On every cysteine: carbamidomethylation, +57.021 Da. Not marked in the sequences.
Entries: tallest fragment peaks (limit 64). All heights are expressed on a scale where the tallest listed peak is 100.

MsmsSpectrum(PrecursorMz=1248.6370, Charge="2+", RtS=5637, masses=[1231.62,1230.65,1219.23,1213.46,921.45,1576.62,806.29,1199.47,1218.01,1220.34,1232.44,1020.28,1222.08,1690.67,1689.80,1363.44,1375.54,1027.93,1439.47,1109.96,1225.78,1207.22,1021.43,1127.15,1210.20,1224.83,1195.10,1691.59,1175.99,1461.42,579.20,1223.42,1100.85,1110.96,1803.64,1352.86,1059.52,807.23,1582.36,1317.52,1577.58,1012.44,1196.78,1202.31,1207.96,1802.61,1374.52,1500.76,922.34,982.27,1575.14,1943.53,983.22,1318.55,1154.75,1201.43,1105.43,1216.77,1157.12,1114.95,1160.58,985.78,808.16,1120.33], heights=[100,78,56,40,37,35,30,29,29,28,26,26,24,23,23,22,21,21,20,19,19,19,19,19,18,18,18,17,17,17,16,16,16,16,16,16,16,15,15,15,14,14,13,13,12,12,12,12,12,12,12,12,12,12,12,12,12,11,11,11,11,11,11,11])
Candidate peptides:
* FGEVNFIIDSGSPLVDGAVDGFLK	secure, 99%
Modifications: none
Calculated monoisotopic mass: 2495.2584 Da
Error: +0.4 ppm
Intensity explained: 34%
Residues whose order the peaks leave open: F1-F6, G17-V19, D20-K24
Peak annotations: y(12)+ = 1230.65; y(12)-NH3+ = 1213.46; y(9)+ = 921.45; y(16)+ = 1576.62; y(8)+ = 806.29; y(10)+ = 1020.28; y(17)+ = 1689.80; b(13)+ = 1363.44; y(10)+ M+1 = 1021.43; y(15)+ = 1461.42; y(5)+ = 579.20; y(18)+ M+1 = 1803.64; y(13)+ = 1317.52; y(16)+ M+1 = 1577.58; y(18)+ = 1802.61; y(14)+ = 1374.52; y(9)+ M+1 = 922.34; y(13)+ M+1 = 1318.55; b(10)-NH3+ = 1105.43

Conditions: Digested with trypsin. Fragmentation type: CID. Fragments were measured at unit resolution, so match them within 0.5 m/z.